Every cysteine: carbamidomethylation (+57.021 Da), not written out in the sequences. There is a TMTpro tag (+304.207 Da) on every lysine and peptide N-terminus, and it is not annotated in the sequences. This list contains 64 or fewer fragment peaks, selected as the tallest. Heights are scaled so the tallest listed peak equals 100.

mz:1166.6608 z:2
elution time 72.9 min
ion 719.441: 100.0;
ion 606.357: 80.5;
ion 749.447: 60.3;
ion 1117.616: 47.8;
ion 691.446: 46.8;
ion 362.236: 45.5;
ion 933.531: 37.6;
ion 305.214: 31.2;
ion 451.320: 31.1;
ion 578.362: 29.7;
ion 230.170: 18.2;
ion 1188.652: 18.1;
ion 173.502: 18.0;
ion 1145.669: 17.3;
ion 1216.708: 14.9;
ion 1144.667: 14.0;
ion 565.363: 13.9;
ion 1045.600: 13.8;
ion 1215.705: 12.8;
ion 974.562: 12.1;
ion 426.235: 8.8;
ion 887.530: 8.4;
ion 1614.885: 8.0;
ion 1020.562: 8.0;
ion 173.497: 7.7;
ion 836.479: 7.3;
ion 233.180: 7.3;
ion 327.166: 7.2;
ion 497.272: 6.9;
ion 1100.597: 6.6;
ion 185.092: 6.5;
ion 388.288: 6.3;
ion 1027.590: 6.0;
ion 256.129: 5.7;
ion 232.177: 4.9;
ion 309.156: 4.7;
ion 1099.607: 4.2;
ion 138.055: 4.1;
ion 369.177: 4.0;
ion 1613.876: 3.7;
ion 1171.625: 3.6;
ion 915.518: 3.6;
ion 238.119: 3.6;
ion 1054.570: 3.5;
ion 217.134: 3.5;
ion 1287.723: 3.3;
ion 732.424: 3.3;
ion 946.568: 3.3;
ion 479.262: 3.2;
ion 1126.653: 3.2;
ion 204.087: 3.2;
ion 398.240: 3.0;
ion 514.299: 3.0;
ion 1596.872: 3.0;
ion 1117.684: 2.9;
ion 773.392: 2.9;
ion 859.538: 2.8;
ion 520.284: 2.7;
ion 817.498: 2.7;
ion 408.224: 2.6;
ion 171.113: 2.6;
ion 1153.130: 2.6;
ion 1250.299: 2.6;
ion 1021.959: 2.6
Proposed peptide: GPFLPASAVAPSPSPSNK [99%]
Bond coverage: 14 of 17 | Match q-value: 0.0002 | Species: Rattus norvegicus | Observed mass: 2331.307 Da
Explained peaks: 171.113 [AV internal], 185.092 [PS internal], 238.119 [PAS-H2O internal], 256.129 [PAS internal], 305.214 [tag ion], 327.166 [PASA internal], 362.236 [b1], 369.177 [PSPS internal], 426.235 [PASAV internal], 451.320 [y1], 497.272 [PASAVA internal], 565.363 [y2], 578.362 [a3], 606.357 [b3], 691.446 [a4], 719.441 [b4], 732.424 [y4-NH3], 749.447 [y4], 836.479 [y5], 859.538 [a6], 887.530 [b6], 915.518 [y6-H2O], 933.531 [y6], 946.568 [a7], 974.562 [b7], 1020.562 [y7], 1027.590 [b8-H2O], 1045.600 [b8], 1099.607 [y8-H2O], 1100.597 [y8-NH3], 1117.616 [y8], 1126.653 [b9-H2O], 1144.667 [b9], 1145.669 [b9 13C], 1171.625 [y9-NH3], 1188.652 [y9], 1215.705 [b10], 1216.708 [b10 13C], 1287.723 [y10], 1613.876 [y14]

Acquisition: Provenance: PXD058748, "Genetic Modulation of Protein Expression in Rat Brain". Sampled organism(s): Rattus norvegicus. Sample conditions: material: whole brain. The protease here was trypsin. The fragmentation method was HCD, and the measurements were made on Orbitrap Fusion.